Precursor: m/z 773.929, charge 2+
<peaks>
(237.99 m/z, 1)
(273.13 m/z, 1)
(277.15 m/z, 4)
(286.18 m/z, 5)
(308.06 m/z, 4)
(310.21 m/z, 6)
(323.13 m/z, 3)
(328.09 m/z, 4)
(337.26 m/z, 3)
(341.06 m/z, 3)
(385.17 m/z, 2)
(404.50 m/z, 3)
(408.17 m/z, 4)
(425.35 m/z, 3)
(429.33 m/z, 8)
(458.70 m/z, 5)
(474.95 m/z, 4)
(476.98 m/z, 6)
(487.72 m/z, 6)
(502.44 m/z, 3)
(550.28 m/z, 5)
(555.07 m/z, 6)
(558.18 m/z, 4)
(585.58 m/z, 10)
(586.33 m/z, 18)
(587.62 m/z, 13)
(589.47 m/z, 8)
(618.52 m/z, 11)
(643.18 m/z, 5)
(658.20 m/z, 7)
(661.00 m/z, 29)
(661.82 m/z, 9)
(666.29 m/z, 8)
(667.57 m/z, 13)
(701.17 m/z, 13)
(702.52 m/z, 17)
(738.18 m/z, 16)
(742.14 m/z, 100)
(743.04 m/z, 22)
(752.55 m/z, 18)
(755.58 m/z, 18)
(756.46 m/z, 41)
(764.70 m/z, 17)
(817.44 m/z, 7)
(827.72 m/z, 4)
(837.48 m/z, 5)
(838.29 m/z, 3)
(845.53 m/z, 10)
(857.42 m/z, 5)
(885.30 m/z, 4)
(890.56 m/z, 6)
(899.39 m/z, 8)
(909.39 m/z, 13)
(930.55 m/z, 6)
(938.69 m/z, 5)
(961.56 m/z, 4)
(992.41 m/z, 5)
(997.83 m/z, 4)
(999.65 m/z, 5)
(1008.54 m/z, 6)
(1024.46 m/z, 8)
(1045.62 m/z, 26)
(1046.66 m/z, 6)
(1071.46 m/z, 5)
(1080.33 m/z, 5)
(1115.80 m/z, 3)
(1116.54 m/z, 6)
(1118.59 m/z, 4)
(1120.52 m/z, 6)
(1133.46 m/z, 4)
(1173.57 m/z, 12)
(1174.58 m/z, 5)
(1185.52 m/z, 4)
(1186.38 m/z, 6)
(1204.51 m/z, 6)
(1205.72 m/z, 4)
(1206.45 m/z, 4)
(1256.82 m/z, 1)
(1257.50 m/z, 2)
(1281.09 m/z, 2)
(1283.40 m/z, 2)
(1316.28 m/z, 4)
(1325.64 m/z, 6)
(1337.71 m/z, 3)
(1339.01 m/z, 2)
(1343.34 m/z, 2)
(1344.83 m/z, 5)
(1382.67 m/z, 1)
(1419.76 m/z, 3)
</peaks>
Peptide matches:
#1 ILM[Oxidation]KDIDILNSAGK [very high]
PTMs: oxidation on M3
Calculated mass: 1545.8436 Da
Explained intensity: 19%
Bond coverage: 6 of 13
From protein: SWI/SNF-related matrix-associated actin-dependent regulator of chromatin subfamily A member 5 (SMARCA5, O60264)
Position in protein: 427-440
Taxon: Homo sapiens
Precursor neutral mass: 1545.843 Da
Order not fixed by the main ion series: I6-D7, I8-G13
Peak annotations: {"702.52": "y7", "930.55": "y9", "1045.62": "y10", "1173.57": "y11", "587.62": "y11++", "661.00": "y12++", "502.44": "b4", "845.53": "b7", "701.17": "b13++", "1046.66": "y10 isotope", "1174.58": "y11 isotope"}

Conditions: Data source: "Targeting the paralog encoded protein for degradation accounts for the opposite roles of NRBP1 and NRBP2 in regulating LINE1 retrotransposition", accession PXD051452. The sample derives from Homo sapiens. Conditions of this sample: strain: MCF-7; material: cells; extract: immunoprecipitate, in-gel trypsin digest. Digest: trypsin. Low-resolution MS/MS; allow 0.5 m/z on fragment masses.